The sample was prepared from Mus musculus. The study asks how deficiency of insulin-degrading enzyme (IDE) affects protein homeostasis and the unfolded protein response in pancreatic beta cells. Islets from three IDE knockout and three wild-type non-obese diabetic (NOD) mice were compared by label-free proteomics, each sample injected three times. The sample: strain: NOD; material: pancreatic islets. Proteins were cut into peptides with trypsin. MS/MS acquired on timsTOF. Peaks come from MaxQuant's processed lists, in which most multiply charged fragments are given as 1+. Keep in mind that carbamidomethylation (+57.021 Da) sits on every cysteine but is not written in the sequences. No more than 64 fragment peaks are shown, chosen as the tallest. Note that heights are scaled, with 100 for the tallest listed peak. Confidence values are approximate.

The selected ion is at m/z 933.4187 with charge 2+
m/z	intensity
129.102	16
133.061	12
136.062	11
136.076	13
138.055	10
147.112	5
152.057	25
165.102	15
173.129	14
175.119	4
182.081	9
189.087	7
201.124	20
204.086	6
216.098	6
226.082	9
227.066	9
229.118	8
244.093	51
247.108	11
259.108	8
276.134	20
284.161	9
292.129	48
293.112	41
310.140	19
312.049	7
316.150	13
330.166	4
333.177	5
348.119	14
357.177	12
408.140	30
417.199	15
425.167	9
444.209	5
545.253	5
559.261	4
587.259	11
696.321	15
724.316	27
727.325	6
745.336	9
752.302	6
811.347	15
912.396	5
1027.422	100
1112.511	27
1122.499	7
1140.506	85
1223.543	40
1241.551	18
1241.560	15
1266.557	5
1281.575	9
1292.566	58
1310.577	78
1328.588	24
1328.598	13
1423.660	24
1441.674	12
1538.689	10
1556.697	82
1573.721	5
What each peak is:
136.076  Y immonium
173.129  internal SL-CO
182.081  y1
189.087  internal ST
201.124  internal SL
216.098  internal QS
229.118  internal DI
244.093  internal DQ
259.108  b2-NH3
276.134  b2
292.129  y2-H2O
293.112  y2-NH3
310.140  y2
316.150  internal SLD
330.166  internal TDI
357.177  internal LDQ
408.140  y3-NH3
417.199  internal STDI
425.167  y3
444.209  internal SLDQ
559.261  a5
587.259  b5
696.321  a6
724.316  b6
811.347  b7
912.396  b8
1027.422  b9
1112.511  a10
1122.499  b10-H2O
1140.506  b10
1223.543  b11-H2O
1241.551  b11
1310.577  b12-H2O
1328.588  b12
1423.660  b13-H2O
1441.674  b13
1538.689  b14-H2O
1556.697  b14
First choice: FQSSHHSTDITSLDQY
Estimated confidence: firm
Share of listed intensity explained: 76%; Bond coverage: 12 of 15; Taxon: Mus musculus; Measured neutral mass: 1864.823 Da; Specificity: one end was not made by the enzyme